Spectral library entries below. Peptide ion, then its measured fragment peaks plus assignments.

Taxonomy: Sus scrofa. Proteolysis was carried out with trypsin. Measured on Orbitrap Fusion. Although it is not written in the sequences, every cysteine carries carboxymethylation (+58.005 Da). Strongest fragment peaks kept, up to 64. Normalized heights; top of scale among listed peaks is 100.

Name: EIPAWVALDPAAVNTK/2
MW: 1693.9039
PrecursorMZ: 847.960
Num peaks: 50
159.091 6 W immonium
169.097 1
173.482 100
215.139 2 a2+
286.157 1
298.117 1
315.146 1
355.177 5 internal PAW
362.204 2 y3+
376.194 2
426.249 2
454.244 4 internal PAWV
461.274 1 y4+
489.279 1
525.282 3 internal PAWVA
532.305 1 y5+
579.297 1 b5-H2O+
597.307 1 b5+
638.359 2
657.300 1
685.293 4
696.381 1 b6+
700.401 11 y7+
717.390 1
718.385 1 y14-NH3++
726.897 4 y14++
753.390 2
815.425 5 y8+
816.413 1
831.433 4
887.431 1
896.437 1
928.511 6 y9+
929.502 2
938.466 1
965.115 1
994.501 3
999.548 12 y10+
1009.472 1
1010.477 1
1011.495 2
1065.557 1
1093.563 4
1095.550 1
1098.618 6 y11+
1127.583 1
1241.617 1
1284.699 3 y12+
1342.664 1
1452.767 1
Estimated probability: 0.99

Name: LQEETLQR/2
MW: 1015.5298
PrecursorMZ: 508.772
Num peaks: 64
102.056 2 E immonium
129.103 4
131.119 27
147.114 2
158.094 2 y1-NH3+
173.497 2
175.121 13 y1+
195.078 2
197.130 2
199.110 2
208.099 6
213.089 2
214.157 3 a2+
225.126 13 b2-NH3+
227.105 3
240.101 2 internal QE-H2O
241.084 4
242.152 22 b2+
244.168 3
258.112 2 internal QE
286.154 6 y2-NH3+
303.181 9 y2+
308.165 1
327.206 2
332.197 2
341.205 7
342.133 3 internal EET-H2O
355.201 5
360.143 1 internal EET
364.200 2
371.197 2 b3+
373.204 24
391.205 3
399.240 2 y3-NH3+
416.266 9 y3+
427.227 2
429.746 2
434.227 2
434.720 2
438.241 2
443.230 19 y7-H2O++
453.167 2
455.302 2
471.176 2
476.266 1
481.297 3
484.228 1
500.279 2
502.238 4
517.315 20 y4+
519.301 5
628.352 4 y5-H2O+
630.335 2
646.360 27 y5+
648.347 5
681.400 12
745.400 17
757.392 10 y6-H2O+
758.385 5
775.403 100 y6+
868.427 2
885.455 2 y7-H2O+
886.437 26 y7-NH3+
903.462 10 y7+
Estimated probability: 0.99

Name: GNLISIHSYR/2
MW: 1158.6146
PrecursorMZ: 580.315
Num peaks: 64
110.072 4 H immonium
120.082 5
127.051 4
129.104 11
130.088 3
133.062 5
136.077 5 Y immonium
144.104 2
147.114 7
155.047 6 b2-NH3+
171.078 3
172.073 48 b2+
173.130 3 internal IS-CO
173.499 4
175.121 10 y1+
187.110 6
198.089 2
199.183 10 internal LI-CO
201.125 2 internal IS
216.099 3
219.152 3
227.178 5 internal LI
228.138 2 internal NL
240.137 9
244.095 11
257.164 10 a3+
258.146 2
281.644 7
285.159 31 b3+
288.206 2
314.212 2 internal LIS
338.187 8 y2+
353.222 8
373.213 9
381.704 5 y6++
417.735 2
425.220 17 y3+
429.239 2 y7-H2O++
438.247 6 y7++
467.267 6 b5-H2O+
486.294 2
494.785 2 y8++
513.291 4
545.322 2
562.279 29 y4+
571.312 3 precursor-H2O++
628.353 3
650.337 3
675.365 17 y5+
692.345 3
744.382 4 y6-H2O+
745.378 5 y6-NH3+
762.398 100 y6+
801.443 4
834.458 6
857.473 2 y7-H2O+
858.453 2 y7-NH3+
859.456 4
875.482 40 y7+
885.473 4
914.523 4
915.526 5
933.525 8
988.562 8 y8+
Estimated probability: 0.99